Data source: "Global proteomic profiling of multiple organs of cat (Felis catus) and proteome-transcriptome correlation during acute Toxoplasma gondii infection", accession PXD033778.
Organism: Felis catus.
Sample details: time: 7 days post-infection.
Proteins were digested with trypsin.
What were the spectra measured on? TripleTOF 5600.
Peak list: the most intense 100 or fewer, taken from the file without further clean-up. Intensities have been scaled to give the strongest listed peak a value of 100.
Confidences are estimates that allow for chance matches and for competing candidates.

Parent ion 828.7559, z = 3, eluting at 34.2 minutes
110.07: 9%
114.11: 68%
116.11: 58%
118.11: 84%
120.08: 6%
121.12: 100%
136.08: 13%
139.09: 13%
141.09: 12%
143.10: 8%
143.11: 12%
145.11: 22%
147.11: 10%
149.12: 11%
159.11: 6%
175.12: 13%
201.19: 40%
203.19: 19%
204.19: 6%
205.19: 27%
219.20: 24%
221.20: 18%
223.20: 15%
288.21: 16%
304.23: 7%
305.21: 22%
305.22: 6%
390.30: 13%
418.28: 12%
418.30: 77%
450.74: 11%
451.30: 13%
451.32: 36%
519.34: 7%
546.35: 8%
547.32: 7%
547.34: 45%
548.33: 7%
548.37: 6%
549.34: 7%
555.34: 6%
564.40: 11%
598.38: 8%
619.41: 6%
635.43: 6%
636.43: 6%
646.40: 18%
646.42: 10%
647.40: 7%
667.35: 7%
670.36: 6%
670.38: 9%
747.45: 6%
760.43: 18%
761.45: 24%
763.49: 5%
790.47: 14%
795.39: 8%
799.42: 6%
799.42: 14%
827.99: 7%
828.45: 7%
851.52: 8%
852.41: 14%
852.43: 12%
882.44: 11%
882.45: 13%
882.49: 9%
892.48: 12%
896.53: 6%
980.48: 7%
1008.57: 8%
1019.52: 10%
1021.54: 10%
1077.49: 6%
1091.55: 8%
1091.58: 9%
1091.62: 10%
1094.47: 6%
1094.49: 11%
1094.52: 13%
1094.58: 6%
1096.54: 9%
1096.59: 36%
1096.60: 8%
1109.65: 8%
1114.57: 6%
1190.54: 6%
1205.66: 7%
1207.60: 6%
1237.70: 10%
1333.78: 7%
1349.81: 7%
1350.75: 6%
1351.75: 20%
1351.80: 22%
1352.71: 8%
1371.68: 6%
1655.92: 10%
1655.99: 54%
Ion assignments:
175.12	y1 +R
288.21	y2 +I
667.35	y5 +SYE
795.39	y6 +Q
852.43	y7 +G
980.48	y8 +Q
1094.52	y9 +N
1207.60	y10 +L
418.30	b1 +(+304.21)-L
670.38	b3 +HD
799.42	b4 +E
450.74	b5^2+ +T
1077.49	y9-NH3
882.45	b5-H2O
1096.60	b7-H2O
390.30	a1
136.08	imm(Y)
305.21	intact tag
114.11	tag reporter
116.11	tag reporter
118.11	tag reporter
Leading candidate: (+304.21)-LHDETLTYLNQGQSYEIR
P(correct): 0.99
Other possibilities: nothing close
Mods: an iTRAQ 8-plex tag on the N-terminus; Chemical formula: C102[13C]7H170N29[15N]O36; Error: -5.7 ppm; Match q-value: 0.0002; Precursor neutral mass: 2483.246 Da; Order not fixed by the main ion series: H2-D3, L6-Y8, S14-E16